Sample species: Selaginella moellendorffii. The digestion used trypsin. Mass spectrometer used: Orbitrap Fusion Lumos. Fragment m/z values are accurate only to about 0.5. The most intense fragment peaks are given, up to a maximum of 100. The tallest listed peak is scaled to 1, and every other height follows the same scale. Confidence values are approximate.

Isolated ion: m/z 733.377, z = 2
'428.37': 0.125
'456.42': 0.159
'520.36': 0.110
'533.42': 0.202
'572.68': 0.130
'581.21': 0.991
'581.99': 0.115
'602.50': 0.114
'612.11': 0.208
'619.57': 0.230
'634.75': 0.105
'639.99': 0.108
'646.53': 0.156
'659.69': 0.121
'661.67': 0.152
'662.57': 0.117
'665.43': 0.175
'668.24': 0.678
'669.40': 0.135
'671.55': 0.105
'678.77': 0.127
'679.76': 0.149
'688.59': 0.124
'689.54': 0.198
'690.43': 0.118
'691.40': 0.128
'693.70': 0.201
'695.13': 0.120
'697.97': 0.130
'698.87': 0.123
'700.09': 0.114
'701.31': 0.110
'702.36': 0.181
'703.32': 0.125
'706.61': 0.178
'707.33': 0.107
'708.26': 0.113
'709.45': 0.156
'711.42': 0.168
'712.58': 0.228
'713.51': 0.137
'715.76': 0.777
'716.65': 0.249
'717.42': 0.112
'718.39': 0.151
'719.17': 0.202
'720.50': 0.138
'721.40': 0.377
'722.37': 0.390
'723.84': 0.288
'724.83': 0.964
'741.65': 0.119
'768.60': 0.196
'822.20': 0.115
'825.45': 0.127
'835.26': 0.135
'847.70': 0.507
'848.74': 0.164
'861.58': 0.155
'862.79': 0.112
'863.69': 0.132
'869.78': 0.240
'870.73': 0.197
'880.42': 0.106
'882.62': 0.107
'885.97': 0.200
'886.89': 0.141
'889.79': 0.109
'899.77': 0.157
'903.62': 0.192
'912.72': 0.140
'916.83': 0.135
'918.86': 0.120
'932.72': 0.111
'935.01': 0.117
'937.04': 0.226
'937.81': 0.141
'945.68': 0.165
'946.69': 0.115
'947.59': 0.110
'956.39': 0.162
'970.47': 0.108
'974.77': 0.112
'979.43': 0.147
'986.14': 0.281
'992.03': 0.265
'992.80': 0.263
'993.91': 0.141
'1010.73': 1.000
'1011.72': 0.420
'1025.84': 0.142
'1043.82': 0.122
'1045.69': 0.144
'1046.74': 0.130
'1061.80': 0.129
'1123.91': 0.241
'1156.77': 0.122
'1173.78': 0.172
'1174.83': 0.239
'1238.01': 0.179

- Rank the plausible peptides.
  MPNIYNSLTVTGR
Match probability: 98%

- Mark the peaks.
  y5: 533.42
y6: 646.53
y8: 847.70
y9: 1010.73
y10: 1123.91
y11: 1238.01
y12^2: 668.24
b4: 456.42
b5: 619.57
b5-17: 602.50
prec-18^2: 724.83
y8 13C: 848.74
y9 13C: 1011.72

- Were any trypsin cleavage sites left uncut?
  There are none.

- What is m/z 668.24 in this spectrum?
  m/z 668.24 is assigned as y12^2, that is, the last 12 residues (PNIYNSLTVTGR), charge 2+.